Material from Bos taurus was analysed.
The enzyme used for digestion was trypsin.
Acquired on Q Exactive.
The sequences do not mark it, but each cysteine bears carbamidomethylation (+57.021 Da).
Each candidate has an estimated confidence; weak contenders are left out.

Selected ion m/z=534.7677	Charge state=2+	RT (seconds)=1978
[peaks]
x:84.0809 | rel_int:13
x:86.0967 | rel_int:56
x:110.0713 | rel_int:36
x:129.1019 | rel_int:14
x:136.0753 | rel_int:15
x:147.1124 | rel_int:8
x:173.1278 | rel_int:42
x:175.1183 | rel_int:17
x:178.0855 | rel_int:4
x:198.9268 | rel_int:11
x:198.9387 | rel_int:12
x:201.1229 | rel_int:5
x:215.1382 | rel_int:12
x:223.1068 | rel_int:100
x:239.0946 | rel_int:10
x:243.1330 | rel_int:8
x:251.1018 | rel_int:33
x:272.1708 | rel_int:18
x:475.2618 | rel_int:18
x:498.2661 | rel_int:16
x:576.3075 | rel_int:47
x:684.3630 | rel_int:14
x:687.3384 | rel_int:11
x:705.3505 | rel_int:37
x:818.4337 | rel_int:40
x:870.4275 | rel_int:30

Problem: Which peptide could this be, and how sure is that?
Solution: SYLETGGVSR
Conf.: near certain
Could also be: none found

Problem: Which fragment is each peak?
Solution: 223.11 [a2+]; 86.10 [imm L/I]; 576.31 [y6+]; 818.43 [y8+]; 705.35 [y7+]; 251.10 [b2+]; 475.26 [y5+]; 175.12 [y1+]; 136.08 [imm Y]; 215.14 [int. LE-CO]; 687.34 [y7-H2O+]; 243.13 [int. LE]

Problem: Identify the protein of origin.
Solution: Formin like 1 (FMNL1, F1MGX4), residues 89 to 98.

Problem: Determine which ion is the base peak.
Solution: Peak m/z 223.1068 -> a2+: the first 2 residues (SY), charge 1+, minus CO.

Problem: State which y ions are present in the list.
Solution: y1, y5, y6, y7 and y8.